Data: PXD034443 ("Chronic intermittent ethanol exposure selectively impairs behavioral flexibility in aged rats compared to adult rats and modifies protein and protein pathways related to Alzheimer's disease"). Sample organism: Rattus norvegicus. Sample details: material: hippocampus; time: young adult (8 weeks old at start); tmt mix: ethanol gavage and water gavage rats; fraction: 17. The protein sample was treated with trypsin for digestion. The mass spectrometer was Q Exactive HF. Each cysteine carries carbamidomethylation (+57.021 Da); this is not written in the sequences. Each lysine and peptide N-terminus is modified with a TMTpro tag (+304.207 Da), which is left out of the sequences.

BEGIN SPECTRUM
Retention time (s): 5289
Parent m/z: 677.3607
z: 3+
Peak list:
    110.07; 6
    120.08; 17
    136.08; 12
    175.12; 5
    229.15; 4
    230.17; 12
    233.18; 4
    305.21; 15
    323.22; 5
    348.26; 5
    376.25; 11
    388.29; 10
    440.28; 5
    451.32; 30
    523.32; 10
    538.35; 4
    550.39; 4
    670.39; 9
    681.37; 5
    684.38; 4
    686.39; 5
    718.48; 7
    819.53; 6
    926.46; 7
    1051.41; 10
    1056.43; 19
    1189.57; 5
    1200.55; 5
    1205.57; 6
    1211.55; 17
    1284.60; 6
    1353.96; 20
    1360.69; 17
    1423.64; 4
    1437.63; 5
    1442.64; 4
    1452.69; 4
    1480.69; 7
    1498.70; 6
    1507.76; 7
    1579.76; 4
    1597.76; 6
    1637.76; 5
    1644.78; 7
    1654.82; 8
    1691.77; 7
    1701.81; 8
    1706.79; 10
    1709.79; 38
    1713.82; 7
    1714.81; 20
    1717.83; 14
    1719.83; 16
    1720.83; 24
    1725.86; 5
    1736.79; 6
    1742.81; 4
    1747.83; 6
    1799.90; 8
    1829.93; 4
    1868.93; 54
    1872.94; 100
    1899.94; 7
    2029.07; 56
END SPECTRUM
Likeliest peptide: AFFPCFDTPAVK, carrying a sodium ion in place of a proton (+21.982 Da) at an undetermined site, probability 90%
Fragment annotation: imm(F) 120.08, cleaved tag 305.21, a1 348.26, b1 376.25, y1 451.32, b2 523.32, y2 550.39, b3 670.39, y4 718.48, y5 819.53, b7 1211.55, y9 1360.69, a10 1452.69, b10 1480.69, y10 1507.76, b11 1579.76, y11 1654.82